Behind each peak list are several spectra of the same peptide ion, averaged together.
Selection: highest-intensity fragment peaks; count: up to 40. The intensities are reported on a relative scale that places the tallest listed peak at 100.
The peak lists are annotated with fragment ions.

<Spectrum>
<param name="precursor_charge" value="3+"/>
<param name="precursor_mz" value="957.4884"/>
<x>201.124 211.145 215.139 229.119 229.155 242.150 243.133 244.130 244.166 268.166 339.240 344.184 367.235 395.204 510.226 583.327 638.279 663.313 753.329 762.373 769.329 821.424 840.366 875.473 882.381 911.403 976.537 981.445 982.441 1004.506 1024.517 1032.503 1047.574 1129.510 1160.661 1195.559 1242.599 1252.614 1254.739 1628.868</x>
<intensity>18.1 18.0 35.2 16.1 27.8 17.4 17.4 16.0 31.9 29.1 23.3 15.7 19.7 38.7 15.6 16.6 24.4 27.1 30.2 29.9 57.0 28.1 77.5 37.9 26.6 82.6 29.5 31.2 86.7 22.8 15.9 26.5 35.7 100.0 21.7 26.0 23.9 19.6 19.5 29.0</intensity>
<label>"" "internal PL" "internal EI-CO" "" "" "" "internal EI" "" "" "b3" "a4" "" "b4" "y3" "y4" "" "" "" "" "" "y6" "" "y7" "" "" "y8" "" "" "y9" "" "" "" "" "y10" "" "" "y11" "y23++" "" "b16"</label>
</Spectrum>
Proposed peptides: {"GPLVVLVDRFSASASEIFAAAMQDYGR": "90%"}
Modifications: none
Formula: C128H200N34O39S
Calculated monoisotopic mass: 2869.4433 Da
Matched intensity: 53%
Cleavages seen: 10 of 26
Protein's organism: Escherichia coli
Order not shown by the fragments: G1-L3, V5-E16, M22-Q23, Y25-R27

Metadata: The analysed material came from Escherichia coli. Spectra were acquired by HCD fragmentation.